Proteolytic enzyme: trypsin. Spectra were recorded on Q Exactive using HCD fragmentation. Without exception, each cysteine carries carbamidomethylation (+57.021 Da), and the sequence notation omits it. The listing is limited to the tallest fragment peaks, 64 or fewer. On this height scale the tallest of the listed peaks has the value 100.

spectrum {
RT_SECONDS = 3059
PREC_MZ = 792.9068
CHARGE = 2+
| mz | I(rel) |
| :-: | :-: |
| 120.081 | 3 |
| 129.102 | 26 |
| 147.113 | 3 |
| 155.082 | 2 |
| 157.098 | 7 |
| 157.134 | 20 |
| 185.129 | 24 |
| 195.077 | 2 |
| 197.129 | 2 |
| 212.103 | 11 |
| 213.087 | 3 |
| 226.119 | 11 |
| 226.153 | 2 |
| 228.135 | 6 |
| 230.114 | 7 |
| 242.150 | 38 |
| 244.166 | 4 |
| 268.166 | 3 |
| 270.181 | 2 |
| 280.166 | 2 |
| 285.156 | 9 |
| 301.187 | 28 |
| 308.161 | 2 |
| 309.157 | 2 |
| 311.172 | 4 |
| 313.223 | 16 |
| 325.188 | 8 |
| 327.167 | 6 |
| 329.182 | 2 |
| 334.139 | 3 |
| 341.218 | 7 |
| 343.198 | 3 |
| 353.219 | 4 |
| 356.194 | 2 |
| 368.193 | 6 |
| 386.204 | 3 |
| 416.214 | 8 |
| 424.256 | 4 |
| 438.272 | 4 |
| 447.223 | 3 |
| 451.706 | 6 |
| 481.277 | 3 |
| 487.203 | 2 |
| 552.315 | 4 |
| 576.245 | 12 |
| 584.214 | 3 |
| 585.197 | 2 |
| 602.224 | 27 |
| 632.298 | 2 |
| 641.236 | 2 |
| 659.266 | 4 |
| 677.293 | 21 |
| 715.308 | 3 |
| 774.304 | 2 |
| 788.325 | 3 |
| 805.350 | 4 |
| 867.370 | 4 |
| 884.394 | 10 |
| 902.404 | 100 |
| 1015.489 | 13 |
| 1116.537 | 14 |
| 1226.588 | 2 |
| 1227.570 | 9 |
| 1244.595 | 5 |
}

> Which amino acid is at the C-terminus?
K (lysine).

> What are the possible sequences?
ALGVQTLPQTCDGPK
Match probability: 99%

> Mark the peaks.
902.404	y8
242.150	b3
301.187	y3
602.224	internal PQTCD
129.102	y1-H2O
185.129	b2
677.293	y6
157.134	a2
313.223	a4
1116.537	y10
1015.489	y9
576.245	y5
212.103	internal QT-H2O
226.119	internal PQ
884.394	y8-H2O
285.156	internal GVQ
1227.570	y11-NH3
325.188	internal QTL-H2O
416.214	y4
341.218	b4
230.114	internal QT
157.098	internal GV
228.135	internal VQ
327.167	internal PQT
451.706	y8^2
1244.595	y11
552.315	b6-H2O
311.172	internal VQT-H2O
805.350	y7
244.166	y2
386.204	internal GVQT
147.113	y1
788.325	y7-NH3
343.198	internal QTL
155.082	internal GP
1226.588	y11-H2O
270.181	internal LGV
309.157	internal PQT-H2O
329.182	internal VQT
226.153	y2-H2O

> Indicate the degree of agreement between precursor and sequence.
The m/z should be 792.9061 in theory, so the error is +0.8 ppm.

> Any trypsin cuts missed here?
There are none.